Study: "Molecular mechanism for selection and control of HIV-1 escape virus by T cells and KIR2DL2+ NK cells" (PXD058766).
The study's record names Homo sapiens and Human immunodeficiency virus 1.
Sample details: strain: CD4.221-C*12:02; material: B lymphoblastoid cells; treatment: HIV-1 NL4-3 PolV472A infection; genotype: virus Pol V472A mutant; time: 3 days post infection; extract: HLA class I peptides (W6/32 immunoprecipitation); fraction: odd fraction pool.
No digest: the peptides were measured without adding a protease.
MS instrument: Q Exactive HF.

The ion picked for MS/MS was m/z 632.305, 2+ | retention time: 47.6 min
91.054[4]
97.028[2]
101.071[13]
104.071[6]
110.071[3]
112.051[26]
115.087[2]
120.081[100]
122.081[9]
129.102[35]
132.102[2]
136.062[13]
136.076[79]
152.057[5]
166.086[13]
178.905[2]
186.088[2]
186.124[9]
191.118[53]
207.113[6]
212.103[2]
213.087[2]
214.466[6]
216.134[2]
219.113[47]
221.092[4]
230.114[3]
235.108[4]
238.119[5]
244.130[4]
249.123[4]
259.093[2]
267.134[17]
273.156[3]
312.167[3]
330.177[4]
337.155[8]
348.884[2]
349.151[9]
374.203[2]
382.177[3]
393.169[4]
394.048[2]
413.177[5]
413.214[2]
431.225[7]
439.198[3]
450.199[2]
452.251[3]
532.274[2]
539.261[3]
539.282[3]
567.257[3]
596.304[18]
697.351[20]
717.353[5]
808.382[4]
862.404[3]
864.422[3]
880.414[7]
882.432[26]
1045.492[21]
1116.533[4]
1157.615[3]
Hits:
1. FAYGQTGSGKTF	confident, 99%
Elemental formula: C58H82N14O18 | Monoisotopic mass: 1262.5932 Da | Share of listed intensity explained: 73% | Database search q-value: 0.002 | Precursor neutral mass: 1262.595 Da | Order not fixed by the main ion series: G9-K10
Matched peaks: {"y1": 166.086, "y2": 267.134, "y4": 452.251, "y5": 539.282, "y6": 596.304, "y7": 697.351, "y9": 882.432, "y10": 1045.492, "y11": 1116.533, "b2": 219.113, "b3": 382.177, "b4": 439.198, "b5": 567.257, "y2-H2O": 249.123, "y8-NH3": 808.382, "y9-H2O": 864.422, "a2": 191.118, "a5": 539.261, "int. GQ": 186.088, "int. GK": 186.124, "int. AY-CO": 207.113, "int. QT-H2O": 212.103, "int. YG": 221.092, "int. QT": 230.114, "int. AY": 235.108, "int. SGK": 273.156, "int. GSGK": 330.177, "int. YGQ": 349.151, "int. SGKT": 374.203, "int. YGQT": 450.199, "Imm-Q": 101.071, "Imm-F": 120.081, "Imm-Y": 136.076}